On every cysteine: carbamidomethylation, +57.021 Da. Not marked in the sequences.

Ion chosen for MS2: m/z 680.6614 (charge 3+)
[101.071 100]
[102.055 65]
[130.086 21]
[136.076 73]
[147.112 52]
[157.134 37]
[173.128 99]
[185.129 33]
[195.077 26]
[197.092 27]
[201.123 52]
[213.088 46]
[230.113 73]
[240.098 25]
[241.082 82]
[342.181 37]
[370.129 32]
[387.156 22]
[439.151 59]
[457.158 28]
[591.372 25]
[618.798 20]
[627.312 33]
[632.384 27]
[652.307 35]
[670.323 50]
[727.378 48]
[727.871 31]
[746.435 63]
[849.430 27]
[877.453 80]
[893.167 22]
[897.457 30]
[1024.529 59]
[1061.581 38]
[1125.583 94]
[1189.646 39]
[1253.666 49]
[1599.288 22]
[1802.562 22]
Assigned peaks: 147.11 is y1 +K | 632.38 is y5 | 746.44 is y6 +N | 877.45 is y7 +M | 627.31 is y10^2+ +QTM[Oxidation] | 727.38 is y12^2+ +TV | 387.16 is b3 +QEE | 130.09 is y1-NH3 | 618.80 is y10-NH3^2+ | 240.10 is b2-H2O | 241.08 is b2-NH3 | 370.13 is b3-NH3 | 457.16 is b4-NH3 | 670.32 is b6-H2O | 897.46 is b8-H2O | 101.07 is a1 | 230.11 is a2 | 102.06 is Imm-E
Putative IDs:
#1 QEESITVQTM[Oxidation]MNTLRDK (0.85)
#2 QEESITVQTMM[Oxidation]NTLRDK (0.05)
Same sequence; the site is what is uncertain.
Modifications: oxidation on M10 | Error: -1.9 ppm | Matched intensity: 47% | Bonds covered: 7 of 16 | From protein: Secernin-1 (SCRN1, Q12765) | Location: 245-261 | Taxon: Homo sapiens

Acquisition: In terms of species, the sample is from Homo sapiens. Proteolytic enzyme: trypsin. Peptides were fragmented with HCD.